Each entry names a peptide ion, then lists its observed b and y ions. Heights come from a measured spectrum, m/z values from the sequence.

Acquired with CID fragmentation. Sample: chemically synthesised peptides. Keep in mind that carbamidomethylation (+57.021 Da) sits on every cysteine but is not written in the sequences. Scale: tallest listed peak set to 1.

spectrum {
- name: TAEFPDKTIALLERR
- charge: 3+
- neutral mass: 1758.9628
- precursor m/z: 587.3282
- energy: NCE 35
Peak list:
166.114, 0.01 y2++
173.092, 0.03 b2
175.119, 0.01 y1
287.177, 0.01 y4++
302.135, 0.06 b3
331.220, 0.02 y2
343.719, 0.01 y5++
379.238, 0.01 y6++
395.193, 0.01 b7++
435.780, 0.01 y7++
445.716, 0.01 b8++
449.203, 0.02 b4
460.263, 0.01 y3
486.303, 0.01 y8++
502.258, 0.01 b9++
537.777, 0.01 b10++
546.256, 0.01 b5
550.351, 0.16 y9++
594.319, 0.01 b11++
607.864, 0.04 y10++
656.391, 0.79 y11++
661.283, 0.01 b6
686.431, 0.01 y5
715.382, 0.01 b13++
729.925, 0.37 y12++
757.468, 0.01 y6
789.378, 0.01 b7
793.433, 0.03 b14++
794.446, 1.00 y13++
829.965, 0.04 y14++
870.552, 0.01 y7
890.425, 0.01 b8
971.600, 0.01 y8
1003.509, 0.01 b9
1074.547, 0.01 b10
1099.695, 0.01 y9
1187.631, 0.01 b11
1300.715, 0.01 b12
1311.774, 0.01 y11
1429.757, 0.02 b13
}

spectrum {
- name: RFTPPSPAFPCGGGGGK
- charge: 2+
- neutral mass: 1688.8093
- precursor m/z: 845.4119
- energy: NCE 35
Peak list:
261.156, 0.01 y3
304.177, 0.03 b2
318.177, 0.03 y4
345.155, 0.01 y8++
375.199, 0.04 y5
405.224, 0.14 b3
418.690, 0.05 y9++
432.220, 0.11 y6
454.208, 0.02 y10++
501.264, 0.03 b9++
502.277, 0.02 b4
546.251, 0.03 y12++
592.251, 0.07 y7
594.777, 0.01 y13++
599.330, 0.03 b5
629.805, 0.02 b11++
643.303, 0.10 y14++
658.316, 0.07 b12++
686.362, 0.29 b6
689.304, 1.00 y8
715.338, 0.03 b14++
743.848, 0.02 b15++
767.361, 0.02 y16++
772.359, 0.10 b16++
783.415, 0.06 b7
836.372, 0.59 y9
854.452, 0.11 b8
907.409, 0.05 y10
1001.520, 0.99 b9
1004.462, 0.37 y11
1091.494, 0.05 y12
1098.573, 0.05 b10
1188.547, 0.10 y13
1258.604, 0.07 b11
1285.599, 0.33 y14
1315.625, 0.05 b12
1372.647, 0.05 b13
1386.647, 0.04 y15
1429.668, 0.04 b14
1486.690, 0.04 b15
1533.715, 0.02 y16
1543.711, 0.05 b16
}

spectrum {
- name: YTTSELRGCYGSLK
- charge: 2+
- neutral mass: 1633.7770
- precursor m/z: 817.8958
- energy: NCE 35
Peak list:
260.197, 0.17 y2
265.118, 0.03 b2
347.229, 0.10 y3
366.166, 0.03 b3
392.687, 0.02 y7++
404.250, 0.32 y4
426.217, 0.04 b7++
453.198, 0.02 b4
470.737, 0.11 y8++
527.279, 0.20 y9++
534.743, 0.03 b9++
567.314, 0.33 y5
582.241, 0.07 b5
591.800, 0.08 y10++
616.274, 0.16 b10++
635.316, 0.44 y11++
685.840, 0.52 y12++
688.301, 0.12 b12++
695.325, 0.09 b6
727.344, 0.47 y6
736.364, 0.51 y13++
784.366, 0.89 y7
851.426, 0.50 b7
908.447, 0.18 b8
940.467, 0.28 y8
1053.551, 0.63 y9
1068.478, 0.43 b9
1182.594, 0.13 y10
1231.541, 0.42 b10
1269.626, 0.21 y11
1288.563, 0.29 b11
1370.673, 0.26 y12
1375.595, 0.65 b12
1471.721, 0.17 y13
1488.679, 1.00 b13
}

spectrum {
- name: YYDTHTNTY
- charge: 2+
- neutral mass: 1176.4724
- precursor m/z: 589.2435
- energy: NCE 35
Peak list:
182.081, 0.15 y1
283.129, 0.21 y2
318.143, 0.01 y5++
327.134, 0.33 b2
391.161, 0.01 b6++
397.172, 0.02 y3
426.180, 0.01 y7++
442.161, 0.10 b3
448.183, 0.03 b7++
498.219, 0.28 y4
498.707, 0.62 b8++
507.712, 0.04 y8++
543.209, 0.03 b4
635.278, 0.05 y5
680.267, 0.12 b5
736.326, 0.10 y6
781.315, 0.08 b6
851.353, 1.00 y7
895.358, 0.29 b7
996.406, 0.67 b8
1014.416, 0.11 y8
}

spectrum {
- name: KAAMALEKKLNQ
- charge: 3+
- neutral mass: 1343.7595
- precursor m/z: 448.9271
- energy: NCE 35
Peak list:
136.092, 0.01 b3++
147.076, 0.13 y1
200.139, 0.01 b2
261.119, 0.03 y2
271.176, 0.01 b3
315.700, 0.10 y5++
358.194, 0.01 b7++
374.203, 0.02 y3
380.222, 0.02 y6++
402.217, 0.02 b4
422.241, 0.03 b8++
436.764, 0.02 y7++
472.282, 0.03 y8++
473.254, 0.12 b5
486.289, 0.02 b9++
502.298, 0.07 y4
537.802, 0.05 y9++
542.831, 0.05 b10++
573.321, 0.31 y10++
586.338, 0.06 b6
599.852, 0.42 b11++
608.840, 1.00 y11++
630.393, 0.07 y5
715.381, 0.03 b7
759.436, 0.05 y6
843.476, 0.01 b8
872.520, 0.01 y7
943.557, 0.01 y8
971.571, 0.01 b9
1074.598, 0.01 y9
}

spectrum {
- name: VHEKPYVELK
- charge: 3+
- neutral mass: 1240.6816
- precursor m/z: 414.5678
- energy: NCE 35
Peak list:
147.113, 0.10 y1
195.123, 0.01 y3++
237.135, 0.52 b2
247.640, 0.01 b4++
260.197, 0.92 y2
296.166, 0.03 b5++
326.189, 0.01 y5++
366.177, 0.12 b3
374.716, 0.28 y6++
377.698, 0.11 b6++
389.239, 0.06 y3
427.232, 0.07 b7++
438.763, 0.06 y7++
488.308, 0.09 y4
491.753, 1.00 b8++
494.272, 0.80 b4
503.284, 0.71 y8++
548.295, 0.20 b9++
571.814, 0.79 y9++
591.325, 0.01 b5
651.371, 0.06 y5
748.424, 0.34 y6
754.388, 0.02 b6
853.457, 0.01 b7
876.519, 0.01 y7
982.499, 0.03 b8
1005.562, 0.01 y8
}

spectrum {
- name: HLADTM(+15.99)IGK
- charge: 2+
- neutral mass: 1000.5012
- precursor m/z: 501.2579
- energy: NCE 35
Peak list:
147.113, 0.05 y1
204.134, 0.09 y2
219.111, 0.01 b4++
251.150, 0.50 b2
283.154, 0.01 y5++
317.218, 0.10 y3
322.187, 0.04 b3
343.152, 0.04 b6++
376.186, 0.01 y7++
399.694, 0.21 b7++
428.205, 0.18 b8++
432.728, 0.06 y8++
437.214, 0.39 b4
464.254, 0.12 y4
538.262, 0.04 b5
565.301, 0.31 y5
680.328, 0.21 y6
685.297, 0.11 b6
751.365, 1.00 y7
798.381, 0.14 b7
855.403, 0.41 b8
864.450, 0.42 y8
}

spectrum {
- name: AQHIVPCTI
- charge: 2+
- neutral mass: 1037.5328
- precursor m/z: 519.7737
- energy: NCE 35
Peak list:
200.103, 0.01 b2
233.150, 0.05 y2
275.161, 0.01 b5++
337.162, 0.01 b3
393.180, 0.02 y3
403.703, 0.02 b7++
420.226, 0.01 y7++
450.246, 0.07 b4
454.226, 0.42 b8++
484.255, 0.02 y8++
490.233, 0.98 y4
549.314, 1.00 b5
589.301, 0.08 y5
646.367, 0.01 b6
702.385, 0.01 y6
806.398, 0.08 b7
839.444, 0.01 y7
907.445, 0.04 b8
}

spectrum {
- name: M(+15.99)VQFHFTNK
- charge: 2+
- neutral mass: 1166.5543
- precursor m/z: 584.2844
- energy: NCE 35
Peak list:
247.111, 0.20 b2
261.156, 0.14 y2
323.669, 0.01 y5++
330.152, 0.01 b5++
362.203, 0.35 y3
375.170, 0.49 b3
397.203, 0.01 y6++
454.210, 0.01 b7++
461.233, 0.14 y7++
509.272, 0.73 y4
510.767, 0.17 y8++
511.232, 0.07 b8++
522.238, 0.22 b4
646.331, 0.69 y5
659.297, 0.39 b5
793.399, 1.00 y6
806.365, 0.37 b6
907.413, 0.32 b7
921.458, 0.91 y7
1020.526, 0.08 y8
1021.456, 0.33 b8
}

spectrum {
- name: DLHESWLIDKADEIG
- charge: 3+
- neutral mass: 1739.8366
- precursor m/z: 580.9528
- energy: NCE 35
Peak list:
189.123, 0.01 y2
229.118, 0.01 b2
248.114, 0.01 b4++
318.166, 0.01 y3
366.177, 0.01 b3
374.180, 0.01 y7++
430.722, 0.02 y8++
433.193, 0.01 y4
441.211, 0.04 b7++
487.264, 0.02 y9++
495.220, 0.02 b4
504.230, 0.01 y5
555.267, 0.02 b9++
619.314, 0.01 b10++
632.325, 0.01 y6
654.833, 0.01 b11++
688.341, 0.01 y12++
712.346, 0.03 b12++
747.352, 0.05 y7
756.870, 0.01 y13++
768.331, 0.02 b6
776.868, 1.00 b13++
813.412, 0.01 y14++
833.410, 0.07 b14++
860.436, 0.02 y8
881.415, 0.03 b7
973.520, 0.01 y9
994.499, 0.01 b8
1109.526, 0.01 b9
1159.599, 0.01 y10
}

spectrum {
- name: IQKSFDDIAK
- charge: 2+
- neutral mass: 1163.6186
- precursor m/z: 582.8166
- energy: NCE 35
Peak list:
218.150, 0.03 y2
242.150, 0.29 b2
281.148, 0.01 y5++
331.234, 0.13 y3
354.682, 0.01 y6++
360.190, 0.01 b6++
370.245, 0.08 b3
398.198, 0.01 y7++
446.261, 0.26 y4
457.277, 0.06 b4
462.245, 0.29 y8++
474.245, 0.02 b8++
509.764, 0.02 b9++
526.275, 0.13 y9++
561.288, 0.07 y5
604.345, 0.01 b5
708.356, 0.13 y6
719.372, 0.20 b6
795.388, 0.79 y7
834.399, 0.12 b7
923.483, 1.00 y8
947.483, 0.04 b8
1018.520, 0.26 b9
1051.542, 0.01 y9
}

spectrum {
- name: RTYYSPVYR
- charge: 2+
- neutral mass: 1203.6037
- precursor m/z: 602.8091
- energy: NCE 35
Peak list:
175.119, 0.16 y1
258.156, 0.03 b2
267.655, 0.01 y4++
292.645, 0.01 b4++
311.171, 0.01 y5++
336.161, 0.01 b5++
338.182, 0.06 y2
384.687, 0.02 b6++
392.703, 0.01 y6++
421.219, 0.04 b3
434.222, 0.01 b7++
437.251, 0.01 y3
474.235, 0.03 y7++
534.303, 0.21 y4
584.283, 0.11 b4
621.336, 0.21 y5
671.315, 0.36 b5
768.367, 0.03 b6
784.399, 0.29 y6
867.436, 1.00 b7
947.462, 0.48 y7
1030.499, 0.78 b8
1048.510, 0.83 y8
}

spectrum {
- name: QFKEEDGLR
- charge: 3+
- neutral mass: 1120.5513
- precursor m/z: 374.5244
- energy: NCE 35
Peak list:
173.116, 0.12 y3++
175.119, 0.34 y1
230.629, 0.37 y4++
267.140, 0.02 b4++
276.134, 0.07 b2
288.203, 0.15 y2
295.151, 0.02 y5++
331.661, 0.12 b5++
345.224, 1.00 y3
389.174, 0.04 b6++
417.685, 0.06 b7++
423.719, 0.27 y7++
460.251, 0.42 y4
497.254, 0.23 y8++
533.272, 0.01 b4
589.294, 0.03 y5
662.314, 0.02 b5
718.337, 0.01 y6
777.341, 0.01 b6
}